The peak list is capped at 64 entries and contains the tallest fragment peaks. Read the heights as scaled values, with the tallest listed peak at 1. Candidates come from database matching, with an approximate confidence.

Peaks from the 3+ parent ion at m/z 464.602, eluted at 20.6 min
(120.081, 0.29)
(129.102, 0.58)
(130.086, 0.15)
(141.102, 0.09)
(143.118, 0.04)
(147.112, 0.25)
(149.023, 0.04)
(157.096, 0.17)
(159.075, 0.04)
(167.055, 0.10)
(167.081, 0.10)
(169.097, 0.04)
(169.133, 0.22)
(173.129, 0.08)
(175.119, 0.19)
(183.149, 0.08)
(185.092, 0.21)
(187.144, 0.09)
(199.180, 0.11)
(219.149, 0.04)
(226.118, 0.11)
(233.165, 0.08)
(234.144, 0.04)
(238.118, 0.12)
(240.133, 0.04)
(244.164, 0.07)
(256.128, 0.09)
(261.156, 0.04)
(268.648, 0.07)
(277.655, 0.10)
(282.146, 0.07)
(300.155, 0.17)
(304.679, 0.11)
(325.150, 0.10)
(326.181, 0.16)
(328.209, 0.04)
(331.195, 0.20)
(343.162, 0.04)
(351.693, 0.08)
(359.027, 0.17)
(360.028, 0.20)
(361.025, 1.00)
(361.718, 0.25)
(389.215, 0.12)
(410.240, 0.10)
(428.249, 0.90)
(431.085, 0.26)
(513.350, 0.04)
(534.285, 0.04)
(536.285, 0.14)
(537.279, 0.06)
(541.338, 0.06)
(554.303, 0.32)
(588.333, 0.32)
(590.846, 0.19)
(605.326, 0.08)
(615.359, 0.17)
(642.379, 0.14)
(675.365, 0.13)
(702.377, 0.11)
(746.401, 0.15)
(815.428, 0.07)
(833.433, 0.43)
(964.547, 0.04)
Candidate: RPGKDPVTLPPSK
Chance of being right: 99%
Close rivals: none close
Explained intensity: 33%; Bond coverage: 7 of 12; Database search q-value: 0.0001; Neutral mass: 1390.784 Da; Stretches of unproven order: R1-D5, T8-L9
Labelled peaks:
(120.081, 0.29) unknown
(129.102, 0.58) y1-H2O
(130.086, 0.15) y1-NH3
(141.102, 0.09) unknown
(143.118, 0.04) unknown
(147.112, 0.25) y1
(149.023, 0.04) unknown
(157.096, 0.17) y3-H2O²⁺
(159.075, 0.04) unknown
(167.055, 0.10) unknown
(167.081, 0.10) unknown
(169.097, 0.04) unknown
(169.133, 0.22) unknown
(173.129, 0.08) unknown
(175.119, 0.19) unknown
(183.149, 0.08) unknown
(185.092, 0.21) unknown
(187.144, 0.09) unknown
(199.180, 0.11) unknown
(219.149, 0.04) unknown
(226.118, 0.11) unknown
(233.165, 0.08) unknown
(234.144, 0.04) y2
(238.118, 0.12) unknown
(240.133, 0.04) unknown
(244.164, 0.07) unknown
(256.128, 0.09) unknown
(261.156, 0.04) unknown
(268.648, 0.07) b5-H2O²⁺
(277.655, 0.10) b5²⁺
(282.146, 0.07) PPS internal
(300.155, 0.17) unknown
(304.679, 0.11) unknown
(325.150, 0.10) unknown
(326.181, 0.16) b6²⁺
(328.209, 0.04) unknown
(331.195, 0.20) y3
(343.162, 0.04) unknown
(351.693, 0.08) unknown
(359.027, 0.17) unknown
(360.028, 0.20) unknown
(361.025, 1.00) unknown
(361.718, 0.25) unknown
(389.215, 0.12) unknown
(410.240, 0.10) y4-H2O
(428.249, 0.90) y4
(431.085, 0.26) unknown
(513.350, 0.04) unknown
(534.285, 0.04) unknown
(536.285, 0.14) unknown
(537.279, 0.06) b5-NH3
(541.338, 0.06) unknown
(554.303, 0.32) b5
(588.333, 0.32) unknown
(590.846, 0.19) unknown
(605.326, 0.08) unknown
(615.359, 0.17) unknown
(642.379, 0.14) y6
(675.365, 0.13) unknown
(702.377, 0.11) unknown
(746.401, 0.15) unknown
(815.428, 0.07) unknown
(833.433, 0.43) unknown
(964.547, 0.04) b9

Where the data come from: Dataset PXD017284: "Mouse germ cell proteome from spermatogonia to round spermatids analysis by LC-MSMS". The sample was sourced from Mus musculus. The sample: material: male germ cells; fraction: fraction 5. Proteolysis was carried out with trypsin. Instrument: Q Exactive HF; fragmentation: HCD.